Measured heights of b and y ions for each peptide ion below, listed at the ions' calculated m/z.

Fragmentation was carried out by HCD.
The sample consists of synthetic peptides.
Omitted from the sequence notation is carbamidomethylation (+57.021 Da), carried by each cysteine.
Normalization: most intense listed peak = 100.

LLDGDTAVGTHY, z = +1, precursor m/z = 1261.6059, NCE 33
319.140(76%) <y2>
420.188(24%) <y3>
477.209(100%) <y4>
514.251(5%) <b5>
576.278(47%) <y5>
615.298(10%) <b6>
647.315(22%) <y6>
686.336(24%) <b7>
748.362(45%) <y7>
785.404(18%) <b8>
842.425(6%) <b9>
920.411(36%) <y9>
943.473(9%) <b10>
1035.438(14%) <y10>
1080.532(29%) <b11>

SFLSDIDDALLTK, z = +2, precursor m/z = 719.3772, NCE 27
147.113(4%) <y1>
235.108(96%) <b2>
248.160(11%) <y2>
348.192(25%) <b3>
361.245(12%) <y3>
435.224(7%) <b4>
474.329(5%) <y4>
545.366(7%) <y5>
545.785(1%) <y10++>
550.251(7%) <b5>
602.327(14%) <y11++>
660.393(8%) <y6>
663.335(2%) <b6>
675.861(1%) <y12++>
775.420(37%) <y7>
778.362(1%) <b7>
888.504(23%) <y8>
893.389(1%) <b8>
964.426(2%) <b9>
1003.531(39%) <y9>
1077.510(1%) <b10>
1090.563(100%) <y10>
1190.594(1%) <b11>
1203.647(44%) <y11>
1291.642(1%) <b12>

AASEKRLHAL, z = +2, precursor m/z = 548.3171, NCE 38
132.102(11%) <y1>
143.081(51%) <b2>
203.139(19%) <y2>
230.114(13%) <b3>
340.198(20%) <y3>
369.243(12%) <y6++>
433.764(30%) <y7++>
447.251(100%) <b8++>
453.282(8%) <y4>
477.280(53%) <y8++>
482.770(32%) <b9++>
512.799(35%) <y9++>
609.383(23%) <y5>
643.352(23%) <b6>
737.478(59%) <y6>
866.521(36%) <y7>
893.495(17%) <b8>
953.553(84%) <y8>

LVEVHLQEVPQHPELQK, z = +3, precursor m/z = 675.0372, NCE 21
147.113(17%) <y1>
213.160(43%) <b2>
342.202(33%) <b3>
441.271(22%) <b4>
474.761(27%) <b8++>
488.764(100%) <y8++>
538.298(88%) <y9++>
614.351(40%) <y5>
705.380(44%) <b12++>
723.391(34%) <y12++>
791.920(77%) <y13++>
905.976(88%) <y15++>
948.515(57%) <b8>
976.521(56%) <y8>
1047.583(38%) <b9>

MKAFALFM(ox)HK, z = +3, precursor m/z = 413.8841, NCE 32
147.113(32%) <y1>
260.143(12%) <b2>
275.146(2%) <b5++>
284.172(92%) <y2>
289.641(14%) <y4++>
331.180(14%) <b3>
346.183(15%) <y5++>
381.702(13%) <y6++>
405.223(1%) <b7++>
431.207(46%) <y3>
455.236(10%) <y7++>
478.248(11%) <b4>
490.755(10%) <y8++>
549.285(33%) <b5>
554.802(14%) <y9++>
578.276(100%) <y4>
662.369(10%) <b6>
691.360(39%) <y5>
762.397(39%) <y6>
809.438(1%) <b7>
909.465(10%) <y7>
980.502(9%) <y8>

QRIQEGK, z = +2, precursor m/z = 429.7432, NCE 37
147.113(88%) <y1>
204.134(100%) <y2>
263.658(5%) <b4++>
285.167(55%) <b2>
333.177(17%) <y3>
398.251(39%) <b3>
526.310(63%) <b4>
574.320(8%) <y5>
655.352(53%) <b5>
712.374(45%) <b6>

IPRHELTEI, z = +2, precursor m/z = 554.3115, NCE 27
132.102(9%) <y1>
261.145(11%) <y2>
317.177(9%) <b5++>
362.192(9%) <y3>
367.245(4%) <b3>
373.719(23%) <b6++>
424.243(34%) <b7++>
475.276(9%) <y4>
488.764(100%) <b8++>
497.769(37%) <y8++>
504.304(5%) <b4>
633.347(22%) <b5>
746.431(31%) <b6>
847.478(17%) <b7>
976.521(16%) <b8>
994.532(16%) <y8>

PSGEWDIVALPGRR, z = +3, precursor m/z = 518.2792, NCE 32
175.119(13%) <y1>
185.092(9%) <b2>
243.151(4%) <y4++>
371.156(3%) <b4>
384.746(3%) <y7++>
441.288(17%) <y8++>
485.294(14%) <y4>
498.801(5%) <y9++>
591.841(20%) <y10++>
656.362(4%) <y11++>
669.415(4%) <y6>
672.262(5%) <b6>
684.873(45%) <y12++>
728.389(100%) <y13++>
785.346(4%) <b7>